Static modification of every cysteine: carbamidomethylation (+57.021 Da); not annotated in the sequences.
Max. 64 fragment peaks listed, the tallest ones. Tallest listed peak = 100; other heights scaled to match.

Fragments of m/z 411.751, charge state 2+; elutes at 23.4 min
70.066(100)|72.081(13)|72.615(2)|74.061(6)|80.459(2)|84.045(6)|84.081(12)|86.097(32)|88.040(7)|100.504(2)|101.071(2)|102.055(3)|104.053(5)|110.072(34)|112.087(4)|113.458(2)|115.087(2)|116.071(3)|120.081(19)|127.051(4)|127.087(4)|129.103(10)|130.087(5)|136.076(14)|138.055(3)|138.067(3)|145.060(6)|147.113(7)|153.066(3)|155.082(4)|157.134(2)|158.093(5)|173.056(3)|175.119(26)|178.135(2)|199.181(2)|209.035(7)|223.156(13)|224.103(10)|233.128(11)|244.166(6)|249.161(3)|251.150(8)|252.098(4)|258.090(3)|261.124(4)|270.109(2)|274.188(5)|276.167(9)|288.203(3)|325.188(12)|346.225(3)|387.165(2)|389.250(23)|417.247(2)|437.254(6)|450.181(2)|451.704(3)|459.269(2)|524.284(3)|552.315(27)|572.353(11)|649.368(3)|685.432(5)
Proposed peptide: HLINGLR (99%)
Elemental formula: C36H63N13O9 | Calculated monoisotopic mass: 821.4872 Da | Intensity explained: 27% | Measured neutral mass: 821.487 Da
Labelled peaks: 175.119 -> y1; 288.203 -> y2; 459.269 -> y4; 572.353 -> y5; 685.432 -> y6; 251.150 -> b2; 158.093 -> y1-NH3; 346.225 -> b3-H2O; 223.156 -> a2; 86.097 -> immonium L/I; 110.072 -> immonium H; 112.087 -> immonium R-NH3
Probable second peptide in the scan: DGPYLTR (2+, m/z 411.21): 173.056 -> b2; 270.109 -> b3; 276.167 -> y2; 389.250 -> y3; 552.315 -> y4; 649.368 -> y5

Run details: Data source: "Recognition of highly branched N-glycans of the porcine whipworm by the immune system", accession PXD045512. The analysed material came from Trichuris suis. Enzymatic digestion was performed using trypsin. Instrument = Q Exactive.